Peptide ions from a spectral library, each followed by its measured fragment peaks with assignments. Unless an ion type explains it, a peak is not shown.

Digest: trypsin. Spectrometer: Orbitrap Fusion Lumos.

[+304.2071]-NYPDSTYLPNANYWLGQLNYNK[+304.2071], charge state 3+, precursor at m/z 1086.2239
- 1258.625 999 (b8)
- 1145.542 558 (b7)
- 842.469 476 (y4)
- 582.320 411 (b2)
- 1140.633 393 (y7)
- 560.246 368 (internal-PNANY)
- 565.362 367 (y2)
- 794.398 292 (b4)
- 955.553 291 (y5)
- 451.319 291 (y1)
- 982.481 274 (b6)
- 728.425 272 (y3)
- 397.183 263 (internal-PNAN)
- 964.468 204 (b6-H2O)
- 283.140 192 (internal-PNA)
- 419.256 168 (b1)
- 1253.712 167 (y8)
- 136.076 140 (Imm-Y)
- 212.103 111 (internal-PN)
- 1127.529 111 (b7-H2O)
- 881.429 100 (b5)
- 1123.604 96 (y7-NH3)
- 1241.607 85 (b8-NH3)
- 1230.627 82 (a8)
- 159.091 77 (Imm-W)
- 1236.694 76 (y8-NH3)
Conf.: 99%

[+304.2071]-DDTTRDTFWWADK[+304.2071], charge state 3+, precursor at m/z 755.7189
- 451.319 999 (y1)
- 908.416 739 (b12^2+ iso1)
- 637.381 554 (y3)
- 823.464 469 (y4)
- 305.214 400 (cleaved tag)
- 159.092 384 (Imm-W)
- 907.917 382 (b12^2+)
- 535.267 339 (b2)
- 865.942 294 (y11^2+)
- 750.047 289 (p-NH3^3+)
- 566.345 288 (y2)
- 420.241 248 (b1)
- 721.847 245 (b9^2+)
- 628.806 166 (b8^2+)
Conf.: 99%

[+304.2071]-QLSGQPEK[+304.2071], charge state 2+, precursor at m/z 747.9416
- 677.415 999 (y3)
- 818.469 704 (b5)
- 433.273 441 (b1)
- 451.320 248 (y1)
- 546.357 215 (b2)
- 949.527 206 (y6)
- 1062.608 197 (y7)
- 790.474 185 (a5)
- 633.390 158 (b3)
- 862.494 141 (y5)
- 690.411 135 (b4)
- 1044.564 122 (b7)
- 739.427 109 (p-NH3^2+)
- 305.214 83 (cleaved tag)
- 405.278 66 (a1)
- 738.938 66 (p-H2O^2+)
- 518.362 38 (a2)
- 805.473 37 (y4)
- 787.462 27 (y4-H2O)
- 672.399 27 (b4-H2O)
- 580.362 26 (y2)
- 605.393 25 (a3)
Conf.: 99%

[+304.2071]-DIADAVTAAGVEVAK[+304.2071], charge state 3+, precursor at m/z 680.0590
- 451.321 999 (y1)
- 790.427 896 (b5)
- 522.356 868 (y2)
- 719.388 586 (b4)
- 621.426 567 (y3)
- 750.468 415 (y4)
- 889.494 386 (b6)
- 906.554 312 (y6)
- 604.364 165 (b3)
- 732.455 136 (y4-H2O)
- 305.214 113 (cleaved tag)
Conf.: 99%